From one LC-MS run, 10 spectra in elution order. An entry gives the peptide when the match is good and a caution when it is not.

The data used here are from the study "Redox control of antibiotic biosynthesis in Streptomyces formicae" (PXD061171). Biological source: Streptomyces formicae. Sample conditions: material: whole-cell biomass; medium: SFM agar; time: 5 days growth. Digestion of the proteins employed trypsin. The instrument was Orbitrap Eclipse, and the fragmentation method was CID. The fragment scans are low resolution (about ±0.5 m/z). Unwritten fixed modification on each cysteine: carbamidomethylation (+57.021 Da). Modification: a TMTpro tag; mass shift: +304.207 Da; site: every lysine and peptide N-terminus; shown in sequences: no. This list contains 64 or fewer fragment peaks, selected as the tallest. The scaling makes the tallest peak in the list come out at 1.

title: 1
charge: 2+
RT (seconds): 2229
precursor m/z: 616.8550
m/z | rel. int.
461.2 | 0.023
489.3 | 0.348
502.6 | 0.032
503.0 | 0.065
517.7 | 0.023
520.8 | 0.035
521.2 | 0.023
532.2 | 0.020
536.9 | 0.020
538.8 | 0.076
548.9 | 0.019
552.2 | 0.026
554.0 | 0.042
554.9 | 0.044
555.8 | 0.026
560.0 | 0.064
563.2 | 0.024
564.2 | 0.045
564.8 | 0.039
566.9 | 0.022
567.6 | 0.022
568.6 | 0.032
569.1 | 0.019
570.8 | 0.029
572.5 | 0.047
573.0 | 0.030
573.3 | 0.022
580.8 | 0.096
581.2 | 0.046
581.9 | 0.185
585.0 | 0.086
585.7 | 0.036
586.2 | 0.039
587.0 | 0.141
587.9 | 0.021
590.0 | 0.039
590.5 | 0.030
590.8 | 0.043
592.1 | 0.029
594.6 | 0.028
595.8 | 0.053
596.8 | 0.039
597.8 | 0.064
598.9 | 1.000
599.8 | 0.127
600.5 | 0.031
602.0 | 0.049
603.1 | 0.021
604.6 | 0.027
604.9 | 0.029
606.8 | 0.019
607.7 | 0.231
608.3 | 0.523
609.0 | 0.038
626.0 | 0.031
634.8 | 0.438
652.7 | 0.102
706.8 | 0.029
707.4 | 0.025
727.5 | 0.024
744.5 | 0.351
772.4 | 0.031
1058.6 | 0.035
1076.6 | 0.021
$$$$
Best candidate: RAPDLSNR
Estimated confidence: probable
Labelled peaks: 608.3 is precursor-H2O++; 744.5 is b4; 489.3 is y4; 1058.6 is b7; 772.4 is y7; 727.5 is b4-NH3; 461.2 is b1

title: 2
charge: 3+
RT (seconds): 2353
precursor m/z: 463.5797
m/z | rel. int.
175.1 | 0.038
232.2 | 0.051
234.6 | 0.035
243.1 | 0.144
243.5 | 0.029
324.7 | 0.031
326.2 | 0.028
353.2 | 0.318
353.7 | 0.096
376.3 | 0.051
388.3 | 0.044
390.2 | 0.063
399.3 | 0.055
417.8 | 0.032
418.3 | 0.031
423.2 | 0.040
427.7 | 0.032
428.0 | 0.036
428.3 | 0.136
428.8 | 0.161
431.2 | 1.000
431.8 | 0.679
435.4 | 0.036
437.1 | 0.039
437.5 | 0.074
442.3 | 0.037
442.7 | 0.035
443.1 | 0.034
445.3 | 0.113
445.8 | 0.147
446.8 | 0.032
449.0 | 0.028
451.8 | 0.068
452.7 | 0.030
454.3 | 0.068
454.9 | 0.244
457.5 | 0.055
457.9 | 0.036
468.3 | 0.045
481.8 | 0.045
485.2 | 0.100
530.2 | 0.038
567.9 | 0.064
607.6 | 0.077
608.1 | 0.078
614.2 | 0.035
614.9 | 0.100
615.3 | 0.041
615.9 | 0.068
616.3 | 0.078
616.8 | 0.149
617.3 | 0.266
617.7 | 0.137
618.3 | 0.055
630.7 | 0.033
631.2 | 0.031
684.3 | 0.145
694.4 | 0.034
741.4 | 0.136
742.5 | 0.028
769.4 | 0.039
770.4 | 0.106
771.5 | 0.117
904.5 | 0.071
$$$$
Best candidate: YSEGYPGRR
Estimated confidence: secure
Labelled peaks: 353.2 is y6++; 684.3 is b3; 243.1 is y4++; 741.4 is b4; 485.2 is y4; 904.5 is b5; 468.3 is b1; 388.3 is y3; 175.1 is y1; 417.8 is y7++; 324.7 is y5++; 742.5 is b4 13C

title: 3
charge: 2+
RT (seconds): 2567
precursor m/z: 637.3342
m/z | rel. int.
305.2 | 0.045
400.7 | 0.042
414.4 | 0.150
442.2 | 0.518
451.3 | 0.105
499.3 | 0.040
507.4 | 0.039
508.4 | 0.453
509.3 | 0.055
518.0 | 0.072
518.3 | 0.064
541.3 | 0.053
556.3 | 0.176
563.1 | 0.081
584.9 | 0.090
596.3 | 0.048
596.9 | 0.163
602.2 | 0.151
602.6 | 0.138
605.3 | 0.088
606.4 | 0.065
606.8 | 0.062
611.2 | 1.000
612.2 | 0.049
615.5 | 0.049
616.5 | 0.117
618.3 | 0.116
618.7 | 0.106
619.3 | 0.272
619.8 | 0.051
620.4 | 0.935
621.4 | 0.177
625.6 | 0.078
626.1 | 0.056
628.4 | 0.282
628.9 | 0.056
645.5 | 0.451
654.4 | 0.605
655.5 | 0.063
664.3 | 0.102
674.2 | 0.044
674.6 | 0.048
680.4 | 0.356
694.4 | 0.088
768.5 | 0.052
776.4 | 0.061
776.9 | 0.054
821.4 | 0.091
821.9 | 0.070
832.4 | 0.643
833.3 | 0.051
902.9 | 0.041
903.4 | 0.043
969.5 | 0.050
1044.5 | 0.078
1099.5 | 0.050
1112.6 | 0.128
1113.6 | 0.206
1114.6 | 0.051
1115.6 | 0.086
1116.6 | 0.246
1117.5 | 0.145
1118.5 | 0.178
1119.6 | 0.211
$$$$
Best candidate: HPDWTSAR
Estimated confidence: probable
Labelled peaks: 620.4 is y5; 832.4 is y7; 654.4 is b3; 442.2 is b1; 628.4 is precursor-H2O++; 621.4 is y5 13C; 602.2 is y5-H2O; 414.4 is a1; 655.5 is b3 13C; 833.3 is y7 13C; 1099.5 is b7

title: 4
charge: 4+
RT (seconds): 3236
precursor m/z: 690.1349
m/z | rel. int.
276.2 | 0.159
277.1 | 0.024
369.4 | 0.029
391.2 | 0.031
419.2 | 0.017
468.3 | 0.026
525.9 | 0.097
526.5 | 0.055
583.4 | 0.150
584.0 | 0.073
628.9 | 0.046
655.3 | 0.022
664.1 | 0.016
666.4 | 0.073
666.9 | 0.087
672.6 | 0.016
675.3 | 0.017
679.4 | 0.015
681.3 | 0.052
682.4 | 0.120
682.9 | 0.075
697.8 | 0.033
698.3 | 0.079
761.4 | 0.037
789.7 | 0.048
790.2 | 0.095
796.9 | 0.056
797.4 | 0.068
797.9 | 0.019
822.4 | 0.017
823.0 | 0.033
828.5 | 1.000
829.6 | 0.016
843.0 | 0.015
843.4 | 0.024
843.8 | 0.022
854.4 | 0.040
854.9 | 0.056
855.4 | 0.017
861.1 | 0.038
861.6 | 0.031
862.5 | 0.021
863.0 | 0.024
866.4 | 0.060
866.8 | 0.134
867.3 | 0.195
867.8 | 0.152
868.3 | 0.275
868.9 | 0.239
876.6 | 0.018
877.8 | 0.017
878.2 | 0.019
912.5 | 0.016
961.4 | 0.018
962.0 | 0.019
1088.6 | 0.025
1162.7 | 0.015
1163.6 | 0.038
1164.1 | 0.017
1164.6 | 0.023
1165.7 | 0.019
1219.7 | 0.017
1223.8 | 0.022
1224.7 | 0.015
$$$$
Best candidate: KVVDDNDGKLPTGDDTR
Estimated confidence: secure
Labelled peaks: 828.5 is b15+++; 276.2 is y2; 583.4 is b5++; 682.4 is y10++; 525.9 is b4++ or y12-H2O+++; 790.2 is b14+++; 796.9 is y12++; 854.4 is y13++; 761.4 is y7; 391.2 is y3; 369.4 is b1++; 468.3 is b3++

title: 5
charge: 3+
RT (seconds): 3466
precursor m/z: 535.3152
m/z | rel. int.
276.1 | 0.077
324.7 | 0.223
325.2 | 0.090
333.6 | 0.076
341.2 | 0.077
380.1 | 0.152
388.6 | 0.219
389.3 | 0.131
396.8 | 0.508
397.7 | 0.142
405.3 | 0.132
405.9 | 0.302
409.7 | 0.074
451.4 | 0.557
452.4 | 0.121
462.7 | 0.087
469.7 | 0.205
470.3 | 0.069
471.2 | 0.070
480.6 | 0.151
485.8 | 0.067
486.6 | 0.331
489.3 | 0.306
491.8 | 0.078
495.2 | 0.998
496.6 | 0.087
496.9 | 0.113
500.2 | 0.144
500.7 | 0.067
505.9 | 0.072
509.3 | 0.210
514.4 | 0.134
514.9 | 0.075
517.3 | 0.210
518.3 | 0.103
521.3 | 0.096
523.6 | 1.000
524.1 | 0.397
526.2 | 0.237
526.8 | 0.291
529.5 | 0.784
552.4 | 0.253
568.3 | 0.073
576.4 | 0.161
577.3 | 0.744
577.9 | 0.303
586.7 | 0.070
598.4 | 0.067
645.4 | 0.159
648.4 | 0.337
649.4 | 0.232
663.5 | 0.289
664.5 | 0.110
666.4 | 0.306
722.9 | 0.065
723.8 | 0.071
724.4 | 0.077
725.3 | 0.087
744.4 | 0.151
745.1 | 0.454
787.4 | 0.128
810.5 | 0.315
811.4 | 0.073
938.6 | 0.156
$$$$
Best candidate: TVASFQNTK
Estimated confidence: secure
Labelled peaks: 529.5 is precursor-H2O+++; 577.3 is b8++; 451.4 is y1; 396.8 is b5-H2O++; 810.5 is b5; 666.4 is y3; 405.9 is b5++; 526.8 is b7++; 663.5 is b4; 552.4 is y2; 469.7 is b6++; 576.4 is b3; 645.4 is b4-H2O; 938.6 is b6; 452.4 is y1 13C; 664.5 is b4 13C; 514.9 is y6++; 568.3 is b8-H2O++; 811.4 is b5 13C; 505.9 is y6-H2O++; 471.2 is y5++

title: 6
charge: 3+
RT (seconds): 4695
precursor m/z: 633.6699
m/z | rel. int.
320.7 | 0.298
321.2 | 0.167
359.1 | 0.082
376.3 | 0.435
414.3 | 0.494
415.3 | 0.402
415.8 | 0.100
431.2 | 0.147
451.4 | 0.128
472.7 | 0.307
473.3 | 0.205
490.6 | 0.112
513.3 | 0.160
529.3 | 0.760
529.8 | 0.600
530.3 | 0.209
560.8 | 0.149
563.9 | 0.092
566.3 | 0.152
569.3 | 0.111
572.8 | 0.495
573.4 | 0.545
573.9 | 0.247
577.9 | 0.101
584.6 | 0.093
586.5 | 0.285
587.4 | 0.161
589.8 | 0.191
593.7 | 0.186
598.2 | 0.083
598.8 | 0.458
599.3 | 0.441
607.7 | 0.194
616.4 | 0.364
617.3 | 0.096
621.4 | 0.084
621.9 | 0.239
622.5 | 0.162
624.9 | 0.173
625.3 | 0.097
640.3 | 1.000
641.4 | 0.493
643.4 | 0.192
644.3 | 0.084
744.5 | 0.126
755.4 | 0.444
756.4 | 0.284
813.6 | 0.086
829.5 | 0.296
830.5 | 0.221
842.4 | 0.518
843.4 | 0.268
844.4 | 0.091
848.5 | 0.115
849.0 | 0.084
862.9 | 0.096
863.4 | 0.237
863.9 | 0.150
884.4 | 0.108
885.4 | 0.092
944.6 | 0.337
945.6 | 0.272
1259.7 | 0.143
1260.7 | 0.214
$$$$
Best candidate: APIGWDLSDPEPAAR
Estimated confidence: secure
Labelled peaks: 640.3 is y6; 529.3 is b7++; 842.4 is y8; 572.8 is b8++; 414.3 is y4; 641.4 is y6 13C; 755.4 is y7; 376.3 is b1; 944.6 is b6; 320.7 is y6++; 829.5 is b5; 586.5 is b3; 756.4 is y7 13C; 843.4 is y8 13C; 473.3 is b2; 643.4 is b4; 1259.7 is b9; 563.9 is b8-H2O++; 621.4 is b9-H2O++; 644.3 is b4 13C

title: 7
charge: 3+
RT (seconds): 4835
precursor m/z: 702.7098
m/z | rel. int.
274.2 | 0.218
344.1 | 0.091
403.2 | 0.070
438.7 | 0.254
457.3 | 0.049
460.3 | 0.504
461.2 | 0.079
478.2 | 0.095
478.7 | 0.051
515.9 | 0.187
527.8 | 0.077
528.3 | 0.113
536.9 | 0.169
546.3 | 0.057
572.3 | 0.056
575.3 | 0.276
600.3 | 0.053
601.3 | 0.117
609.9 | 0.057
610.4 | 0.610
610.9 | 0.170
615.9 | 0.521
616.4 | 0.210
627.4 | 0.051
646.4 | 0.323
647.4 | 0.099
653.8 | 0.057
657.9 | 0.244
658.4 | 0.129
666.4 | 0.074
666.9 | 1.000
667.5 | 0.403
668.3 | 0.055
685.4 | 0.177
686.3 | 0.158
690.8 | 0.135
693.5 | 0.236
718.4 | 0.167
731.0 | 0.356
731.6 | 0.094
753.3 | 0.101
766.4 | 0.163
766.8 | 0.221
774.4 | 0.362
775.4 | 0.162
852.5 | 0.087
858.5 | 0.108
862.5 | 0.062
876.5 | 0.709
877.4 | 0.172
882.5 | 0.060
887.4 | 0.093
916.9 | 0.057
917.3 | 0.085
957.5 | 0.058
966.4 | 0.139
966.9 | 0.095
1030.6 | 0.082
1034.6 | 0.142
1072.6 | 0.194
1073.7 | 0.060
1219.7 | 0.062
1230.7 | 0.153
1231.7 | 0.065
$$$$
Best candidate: DLGGAGTPVFLAGADGEVR
Estimated confidence: secure
Labelled peaks: 876.5 is b7; 610.4 is b10++; 615.9 is y12++; 460.3 is y4; 774.4 is y8; 646.4 is y6; 575.3 is y5; 693.5 is b12-H2O++; 766.8 is b14++; 274.2 is y2; 1072.6 is b9; 685.4 is y7-H2O; 877.4 is b7 13C; 536.9 is b9++; 718.4 is b5; 1230.7 is y12; 1034.6 is y10; 601.3 is b10-H2O++; 858.5 is b7-H2O; 966.9 is b18++; 887.4 is y9; 852.5 is b16++; 917.3 is b17++; 461.2 is y4 13C; 527.8 is b9-H2O++; 666.4 is y13++; 403.2 is y3; 1231.7 is y12 13C; 1219.7 is b10; 1073.7 is b9 13C; 957.5 is b18-H2O++; 572.3 is b3-H2O

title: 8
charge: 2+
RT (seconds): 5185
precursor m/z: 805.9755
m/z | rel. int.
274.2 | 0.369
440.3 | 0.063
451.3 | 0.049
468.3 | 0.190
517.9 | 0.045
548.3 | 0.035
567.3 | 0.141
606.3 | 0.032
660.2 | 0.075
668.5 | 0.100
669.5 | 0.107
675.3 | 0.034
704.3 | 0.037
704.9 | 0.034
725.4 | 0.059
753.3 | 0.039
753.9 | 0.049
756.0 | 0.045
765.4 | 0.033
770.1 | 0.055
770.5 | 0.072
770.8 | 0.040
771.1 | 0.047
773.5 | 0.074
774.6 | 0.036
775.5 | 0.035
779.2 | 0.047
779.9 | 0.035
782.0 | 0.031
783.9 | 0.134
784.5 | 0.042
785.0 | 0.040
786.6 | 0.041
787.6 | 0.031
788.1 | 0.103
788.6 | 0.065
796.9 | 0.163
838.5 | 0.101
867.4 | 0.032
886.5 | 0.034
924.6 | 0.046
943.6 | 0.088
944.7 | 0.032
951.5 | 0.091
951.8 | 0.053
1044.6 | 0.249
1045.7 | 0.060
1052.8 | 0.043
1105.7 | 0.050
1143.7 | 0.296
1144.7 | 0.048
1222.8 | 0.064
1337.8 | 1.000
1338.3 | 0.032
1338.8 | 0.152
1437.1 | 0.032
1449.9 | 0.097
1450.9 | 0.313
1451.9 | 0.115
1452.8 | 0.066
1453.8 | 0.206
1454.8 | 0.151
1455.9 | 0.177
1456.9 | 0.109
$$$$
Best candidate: YVTGIITAVDVR
Estimated confidence: secure
Labelled peaks: 1337.8 is b10; 274.2 is y2; 1143.7 is y11; 1044.6 is y10; 468.3 is b1; 796.9 is precursor-H2O++; 567.3 is b2; 838.5 is b5; 668.5 is b3; 951.5 is b6; 943.6 is y9; 773.5 is y7; 1222.8 is b9; 440.3 is a1; 1045.7 is y10 13C; 725.4 is b4; 1105.7 is b8-H2O; 1144.7 is y11 13C; 774.6 is y7 13C; 886.5 is y8; 944.7 is y9 13C

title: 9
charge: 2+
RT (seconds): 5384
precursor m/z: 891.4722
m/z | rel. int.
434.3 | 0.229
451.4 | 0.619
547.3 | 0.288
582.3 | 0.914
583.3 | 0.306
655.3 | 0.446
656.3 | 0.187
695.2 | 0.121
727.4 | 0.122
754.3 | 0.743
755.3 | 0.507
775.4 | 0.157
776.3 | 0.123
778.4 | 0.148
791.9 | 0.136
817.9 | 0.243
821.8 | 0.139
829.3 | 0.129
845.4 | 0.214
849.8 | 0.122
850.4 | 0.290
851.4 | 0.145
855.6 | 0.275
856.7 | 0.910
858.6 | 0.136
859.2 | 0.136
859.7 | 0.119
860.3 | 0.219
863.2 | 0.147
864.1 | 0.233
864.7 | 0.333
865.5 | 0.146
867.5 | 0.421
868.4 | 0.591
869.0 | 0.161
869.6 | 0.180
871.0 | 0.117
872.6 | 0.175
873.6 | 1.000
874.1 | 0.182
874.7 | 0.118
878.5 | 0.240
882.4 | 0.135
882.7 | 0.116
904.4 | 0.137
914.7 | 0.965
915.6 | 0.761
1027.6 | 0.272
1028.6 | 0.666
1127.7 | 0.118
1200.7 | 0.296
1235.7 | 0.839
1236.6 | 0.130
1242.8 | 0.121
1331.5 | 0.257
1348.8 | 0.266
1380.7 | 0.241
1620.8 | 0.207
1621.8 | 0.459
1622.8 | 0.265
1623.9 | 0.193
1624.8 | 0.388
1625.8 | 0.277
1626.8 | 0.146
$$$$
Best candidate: ELPMEYALELNR
Estimated confidence: probable
Labelled peaks: 1235.7 is y10; 547.3 is b2; 1348.8 is y11; 1380.7 is b9; 878.5 is y7; 434.3 is b1; 775.4 is b4; 904.4 is b5; 882.4 is precursor-H2O++; 1236.6 is y10 13C

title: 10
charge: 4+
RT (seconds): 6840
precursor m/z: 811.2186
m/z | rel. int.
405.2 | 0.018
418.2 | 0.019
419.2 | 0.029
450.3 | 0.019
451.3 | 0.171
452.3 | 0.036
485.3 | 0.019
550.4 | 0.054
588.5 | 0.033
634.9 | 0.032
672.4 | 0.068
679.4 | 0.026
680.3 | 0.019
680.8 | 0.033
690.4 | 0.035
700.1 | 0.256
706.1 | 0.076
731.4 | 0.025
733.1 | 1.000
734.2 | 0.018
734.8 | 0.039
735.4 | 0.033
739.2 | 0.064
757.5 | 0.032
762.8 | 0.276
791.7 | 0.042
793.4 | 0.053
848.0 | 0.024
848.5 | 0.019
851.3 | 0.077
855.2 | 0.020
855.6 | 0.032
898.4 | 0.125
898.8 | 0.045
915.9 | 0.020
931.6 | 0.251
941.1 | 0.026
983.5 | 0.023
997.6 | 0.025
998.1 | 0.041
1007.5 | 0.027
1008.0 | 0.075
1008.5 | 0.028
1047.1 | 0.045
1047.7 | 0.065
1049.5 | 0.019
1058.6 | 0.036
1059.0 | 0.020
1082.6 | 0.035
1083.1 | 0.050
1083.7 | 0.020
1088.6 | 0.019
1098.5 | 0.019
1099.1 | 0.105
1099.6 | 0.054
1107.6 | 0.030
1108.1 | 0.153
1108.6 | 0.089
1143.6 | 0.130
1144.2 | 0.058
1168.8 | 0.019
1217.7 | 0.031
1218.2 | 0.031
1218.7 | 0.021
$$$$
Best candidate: VIAPANVDLGDVLIDALVANGVEEVK
Estimated confidence: uncertain
Labelled peaks: 451.3 is y1; 550.4 is y2; 1047.1 is b18++; 452.3 is y1 13C; 1082.6 is b19++; 588.5 is b3; 1217.7 is b22++; 679.4 is y3; 941.1 is b16++; 997.6 is b17++; 848.0 is b14++